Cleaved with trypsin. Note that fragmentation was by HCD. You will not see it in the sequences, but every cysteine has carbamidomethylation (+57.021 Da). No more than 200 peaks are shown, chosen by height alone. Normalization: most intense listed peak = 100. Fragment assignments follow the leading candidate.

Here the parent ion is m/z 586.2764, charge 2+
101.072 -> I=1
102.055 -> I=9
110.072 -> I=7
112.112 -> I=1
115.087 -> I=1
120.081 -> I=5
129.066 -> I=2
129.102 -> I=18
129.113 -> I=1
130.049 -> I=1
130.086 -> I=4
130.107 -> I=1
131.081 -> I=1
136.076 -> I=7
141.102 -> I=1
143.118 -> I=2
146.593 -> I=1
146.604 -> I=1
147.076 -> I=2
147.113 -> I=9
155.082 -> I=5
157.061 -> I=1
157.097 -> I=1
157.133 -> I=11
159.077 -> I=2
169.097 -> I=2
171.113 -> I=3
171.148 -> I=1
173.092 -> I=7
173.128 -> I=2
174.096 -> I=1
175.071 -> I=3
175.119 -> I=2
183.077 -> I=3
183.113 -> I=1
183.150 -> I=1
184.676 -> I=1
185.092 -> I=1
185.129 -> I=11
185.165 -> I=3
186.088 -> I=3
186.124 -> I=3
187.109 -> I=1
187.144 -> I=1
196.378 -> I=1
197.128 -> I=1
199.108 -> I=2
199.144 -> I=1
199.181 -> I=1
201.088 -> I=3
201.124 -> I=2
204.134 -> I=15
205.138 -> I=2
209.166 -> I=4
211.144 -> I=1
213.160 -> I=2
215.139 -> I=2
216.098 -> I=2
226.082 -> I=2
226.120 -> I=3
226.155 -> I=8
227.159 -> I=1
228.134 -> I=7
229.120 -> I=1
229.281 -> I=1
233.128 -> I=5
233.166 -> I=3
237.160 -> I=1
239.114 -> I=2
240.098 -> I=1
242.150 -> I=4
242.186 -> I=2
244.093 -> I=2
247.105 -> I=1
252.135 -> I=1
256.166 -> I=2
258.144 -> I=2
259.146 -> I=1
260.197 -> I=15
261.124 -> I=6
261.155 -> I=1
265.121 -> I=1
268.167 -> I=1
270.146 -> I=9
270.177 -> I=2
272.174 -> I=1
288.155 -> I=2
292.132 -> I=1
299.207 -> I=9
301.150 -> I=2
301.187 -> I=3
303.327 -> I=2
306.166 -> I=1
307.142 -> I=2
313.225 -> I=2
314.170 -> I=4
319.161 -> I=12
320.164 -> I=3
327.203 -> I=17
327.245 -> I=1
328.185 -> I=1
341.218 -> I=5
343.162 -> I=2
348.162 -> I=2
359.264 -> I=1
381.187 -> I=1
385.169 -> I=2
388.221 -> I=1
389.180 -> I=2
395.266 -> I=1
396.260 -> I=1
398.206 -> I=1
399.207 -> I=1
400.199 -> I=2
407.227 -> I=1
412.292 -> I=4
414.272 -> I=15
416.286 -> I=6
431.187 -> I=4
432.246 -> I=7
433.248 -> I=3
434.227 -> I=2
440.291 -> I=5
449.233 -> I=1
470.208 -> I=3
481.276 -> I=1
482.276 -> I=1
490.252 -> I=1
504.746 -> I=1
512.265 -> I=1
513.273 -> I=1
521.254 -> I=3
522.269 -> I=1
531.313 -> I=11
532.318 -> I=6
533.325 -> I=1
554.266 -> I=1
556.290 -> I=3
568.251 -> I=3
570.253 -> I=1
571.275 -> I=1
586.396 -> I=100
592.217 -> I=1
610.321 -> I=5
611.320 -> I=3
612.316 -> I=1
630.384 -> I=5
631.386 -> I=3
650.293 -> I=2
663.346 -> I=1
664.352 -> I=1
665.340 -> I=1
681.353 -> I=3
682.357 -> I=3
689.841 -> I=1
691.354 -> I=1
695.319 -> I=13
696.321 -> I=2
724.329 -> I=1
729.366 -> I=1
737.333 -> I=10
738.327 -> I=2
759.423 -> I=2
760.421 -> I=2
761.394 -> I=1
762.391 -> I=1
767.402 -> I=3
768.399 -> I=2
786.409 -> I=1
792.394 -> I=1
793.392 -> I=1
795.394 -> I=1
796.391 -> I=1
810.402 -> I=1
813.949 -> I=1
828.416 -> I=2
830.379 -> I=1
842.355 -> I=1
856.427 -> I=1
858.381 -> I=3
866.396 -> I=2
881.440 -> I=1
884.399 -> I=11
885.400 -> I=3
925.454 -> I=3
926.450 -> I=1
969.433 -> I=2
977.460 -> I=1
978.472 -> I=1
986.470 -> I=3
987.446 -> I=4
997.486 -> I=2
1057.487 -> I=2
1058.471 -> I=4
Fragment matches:
- 147.113: y1 +K
- 307.142: y2 +C
- 470.208: y3 +Y
- 695.319: y5 +PQ
- 348.162: y5^2
- 858.381: y6 +Y
- 1058.471: y8 +AE
- 185.129: b2 +LA
- 314.170: b3 +E
- 129.102: y1-H2O
- 130.086: y1-NH3
- 157.133: a2
- 101.072: imm(Q)
- 102.055: imm(E)
- 136.076: imm(Y)
- 696.321: y5 M+1
What it could be: {"LAEYPQYCK": "secure, 99%"}
Precursor error: +0.3 ppm; Backbone bonds with an ion: 7 of 8; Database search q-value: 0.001; Precursor neutral mass: 1170.538 Da